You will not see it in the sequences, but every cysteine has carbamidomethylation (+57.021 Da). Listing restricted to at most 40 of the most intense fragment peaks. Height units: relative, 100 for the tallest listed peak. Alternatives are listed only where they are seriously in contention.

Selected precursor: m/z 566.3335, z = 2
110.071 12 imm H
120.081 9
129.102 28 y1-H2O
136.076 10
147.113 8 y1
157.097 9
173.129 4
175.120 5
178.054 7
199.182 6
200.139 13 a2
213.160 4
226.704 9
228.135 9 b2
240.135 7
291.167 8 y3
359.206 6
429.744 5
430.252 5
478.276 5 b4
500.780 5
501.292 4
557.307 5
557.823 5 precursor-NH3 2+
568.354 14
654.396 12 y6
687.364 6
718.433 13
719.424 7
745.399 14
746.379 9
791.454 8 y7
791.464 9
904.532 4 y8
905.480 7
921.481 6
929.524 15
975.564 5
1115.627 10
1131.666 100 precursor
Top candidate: NLLHHILSGK
Est. probability: 99%
Modified residues: none
Molecular formula: C51H86N16O13
Mass error: -3.2 ppm
Neutral mass: 1130.652 Da
Order not shown by the fragments: N1-L2, H5-L7, S8-G9

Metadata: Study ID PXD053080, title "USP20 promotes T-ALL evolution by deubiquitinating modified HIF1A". The sample derives from Homo sapiens. Experimental condition: material: cell lysate immunoprecipitate; genotype: USP20-Flag overexpression; treatment: control IgG pull-down. enzyme=trypsin. The instrument was Orbitrap Exploris 480. The software merged each recognised isotope cluster into one peak at charge 1.